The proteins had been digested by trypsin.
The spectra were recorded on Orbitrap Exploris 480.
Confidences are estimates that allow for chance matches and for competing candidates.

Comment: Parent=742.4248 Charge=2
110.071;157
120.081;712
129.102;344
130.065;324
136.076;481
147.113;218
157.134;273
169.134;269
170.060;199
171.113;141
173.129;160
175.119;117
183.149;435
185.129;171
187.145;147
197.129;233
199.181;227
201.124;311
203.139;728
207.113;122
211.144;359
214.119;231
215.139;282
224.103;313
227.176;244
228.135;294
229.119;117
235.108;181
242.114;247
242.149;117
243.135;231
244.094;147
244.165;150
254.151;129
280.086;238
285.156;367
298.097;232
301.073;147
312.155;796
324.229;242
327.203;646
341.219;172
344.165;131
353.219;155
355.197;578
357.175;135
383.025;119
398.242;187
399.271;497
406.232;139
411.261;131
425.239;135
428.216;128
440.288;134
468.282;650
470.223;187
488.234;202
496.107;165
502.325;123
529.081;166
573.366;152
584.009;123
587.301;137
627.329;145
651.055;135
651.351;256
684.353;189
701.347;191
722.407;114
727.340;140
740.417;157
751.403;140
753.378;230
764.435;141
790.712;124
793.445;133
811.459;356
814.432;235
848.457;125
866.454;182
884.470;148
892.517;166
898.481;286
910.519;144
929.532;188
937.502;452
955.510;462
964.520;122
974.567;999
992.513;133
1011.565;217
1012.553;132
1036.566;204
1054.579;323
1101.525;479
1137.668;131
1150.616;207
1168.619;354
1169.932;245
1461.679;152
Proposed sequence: GSPLISESIAVNILA
Estimated confidence: 0.99
Mods: none | Monoisotopic mass: 1482.8294 Da | Explained intensity: 31% | Backbone bonds with an ion: 10 of 14 | Measured neutral mass: 1482.835 Da
Fragment ions:
203.14,y2
929.53,y9
242.11,b3
355.20,b4
468.28,b5
684.35,b7
884.47,b9
955.51,b10
1054.58,b11
1168.62,b12
185.13,y2-H2O
224.10,b3-H2O
753.38,b8-H2O
937.50,b10-H2O
1036.57,b11-H2O
1150.62,b12-H2O
214.12,a3
327.20,a4
440.29,a5
285.16,AVN internal
324.23,PLI internal
341.22,NIL internal
398.24,IAVN internal
411.26,SPLI internal